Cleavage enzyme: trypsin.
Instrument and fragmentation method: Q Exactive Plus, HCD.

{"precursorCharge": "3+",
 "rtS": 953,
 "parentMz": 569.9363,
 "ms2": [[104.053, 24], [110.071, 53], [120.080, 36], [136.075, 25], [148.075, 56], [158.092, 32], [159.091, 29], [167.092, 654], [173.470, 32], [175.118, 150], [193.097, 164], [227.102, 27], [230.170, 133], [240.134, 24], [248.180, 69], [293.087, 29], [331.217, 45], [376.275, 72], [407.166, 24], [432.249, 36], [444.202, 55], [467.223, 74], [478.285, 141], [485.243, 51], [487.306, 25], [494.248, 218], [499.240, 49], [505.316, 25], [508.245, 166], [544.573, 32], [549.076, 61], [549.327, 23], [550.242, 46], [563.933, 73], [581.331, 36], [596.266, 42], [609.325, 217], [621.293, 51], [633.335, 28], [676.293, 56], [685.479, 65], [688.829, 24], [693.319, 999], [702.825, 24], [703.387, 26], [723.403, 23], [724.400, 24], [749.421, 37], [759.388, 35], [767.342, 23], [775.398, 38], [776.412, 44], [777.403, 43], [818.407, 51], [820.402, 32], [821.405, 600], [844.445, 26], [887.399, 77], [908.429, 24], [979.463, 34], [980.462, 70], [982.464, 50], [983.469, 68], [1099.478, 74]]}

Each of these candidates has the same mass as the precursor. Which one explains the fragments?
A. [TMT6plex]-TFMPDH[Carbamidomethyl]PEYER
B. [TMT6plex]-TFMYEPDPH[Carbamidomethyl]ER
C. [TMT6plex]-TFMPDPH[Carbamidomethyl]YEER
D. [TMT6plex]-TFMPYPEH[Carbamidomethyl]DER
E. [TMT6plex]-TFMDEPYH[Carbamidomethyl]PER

Option A. Ion matches (b and y): 16 for A, 8 for B, 12 for C, 8 for D and 8 for E.

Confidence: probable, 90%
Annotation:
693.32,y5
821.41,b5
609.33,b3
508.25,b6²⁺
175.12,y1
478.29,b2
230.17,cleaved tag
887.40,y6
1099.48,y8
467.22,y3
563.93,precursor-H2O³⁺
676.29,y5-NH3
444.20,y6²⁺
110.07,imm. H
621.29,b8²⁺
499.24,b6-H2O²⁺
550.24,y8²⁺
331.22,b1
596.27,y4
581.33,a3
120.08,imm. F
158.09,y1-NH3
227.10,int. PE
136.08,imm. Y
407.17,int. PDH[Carbamidomethyl]
104.05,imm. M
702.83,b9²⁺
767.34,b10²⁺